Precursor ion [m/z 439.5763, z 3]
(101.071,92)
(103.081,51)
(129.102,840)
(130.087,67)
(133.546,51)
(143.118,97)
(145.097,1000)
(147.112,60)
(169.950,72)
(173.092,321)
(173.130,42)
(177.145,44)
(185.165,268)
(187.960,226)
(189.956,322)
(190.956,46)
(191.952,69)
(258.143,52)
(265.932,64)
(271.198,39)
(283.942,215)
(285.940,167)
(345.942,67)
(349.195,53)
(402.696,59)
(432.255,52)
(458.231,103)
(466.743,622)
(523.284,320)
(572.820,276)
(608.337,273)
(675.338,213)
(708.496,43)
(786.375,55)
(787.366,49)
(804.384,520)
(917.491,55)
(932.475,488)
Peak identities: [(147.112, "y1 +K"), (432.255, "y3 +RE"), (675.338, "y5 +NE"), (804.384, "y6 +E"), (402.696, "y6++"), (932.475, "y7 +K"), (466.743, "y7++"), (523.284, "y8++ +I"), (349.195, "y8+++"), (572.820, "y9++ +V"), (608.337, "y10++ +A"), (173.092, "b2 +TA"), (129.102, "y1-H2O"), (130.087, "y1-NH3"), (258.143, "y2-H2O"), (786.375, "y6-H2O"), (458.231, "y7-NH3++"), (145.097, "a2")]
Ranking:
1) TAVIKENEREK | 99%
Mods: none
Elemental formula: C55H97N17O20
Calculated mass: 1315.7096 Da
Share of listed intensity explained: 72%
Backbone bonds with an ion: 8 of 10
Residues the ladder does not order: N7-E8, R9-E10

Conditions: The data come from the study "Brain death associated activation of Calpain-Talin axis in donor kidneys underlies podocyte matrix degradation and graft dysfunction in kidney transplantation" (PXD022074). This sample is of Homo sapiens origin. Sample conditions: run type: fraction series; material: kidney cortex biopsy, pooled; fraction: gel slice 05. Proteolysis: trypsin. Acquisition was done on Q Exactive HF.